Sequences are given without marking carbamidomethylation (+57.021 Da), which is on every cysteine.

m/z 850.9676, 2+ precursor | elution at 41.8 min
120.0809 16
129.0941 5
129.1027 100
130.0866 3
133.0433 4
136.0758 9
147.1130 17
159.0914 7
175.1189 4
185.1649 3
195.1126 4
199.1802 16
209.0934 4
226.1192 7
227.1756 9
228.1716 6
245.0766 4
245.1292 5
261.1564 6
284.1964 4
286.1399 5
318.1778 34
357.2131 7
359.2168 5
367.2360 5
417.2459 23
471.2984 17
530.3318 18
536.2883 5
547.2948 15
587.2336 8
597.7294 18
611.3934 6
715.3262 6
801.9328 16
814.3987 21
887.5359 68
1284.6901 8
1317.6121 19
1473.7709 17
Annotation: 147.1130 y1+, 261.1564 y2+, 318.1778 y3+, 417.2459 y4+, 530.3318 y5+, 887.5359 y8+, 1473.7709 y13+, 228.1716 b2+, 357.2131 b3+, 715.3262 b6+, 814.3987 b7+, 1284.6901 b11+, 129.1027 y1-H2O+, 130.0866 y1-NH3+, 199.1802 LL-CO internal, 227.1756 LL internal, 245.0766 ED internal, 245.1292 PF internal, 471.2984 PFLL internal, 120.0809 imm F
Proposed peptide: VKEDENVPFLLVGNK
Conf.: very high
Formula: C77H125N19O24; Monoisotopic mass: 1699.9145 Da; Protein's organism: Mus musculus; Measured neutral mass: 1699.921 Da; Stretches of unproven order: V1-K2, D4-N6, P8-L10

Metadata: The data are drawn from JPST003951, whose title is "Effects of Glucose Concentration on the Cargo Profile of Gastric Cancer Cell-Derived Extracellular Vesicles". Taxon: Mus musculus. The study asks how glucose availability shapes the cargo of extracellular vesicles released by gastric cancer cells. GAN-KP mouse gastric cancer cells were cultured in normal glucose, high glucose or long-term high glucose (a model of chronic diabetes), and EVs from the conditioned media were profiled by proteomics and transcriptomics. Proteins were digested with trypsin. Data acquired on Q Exactive.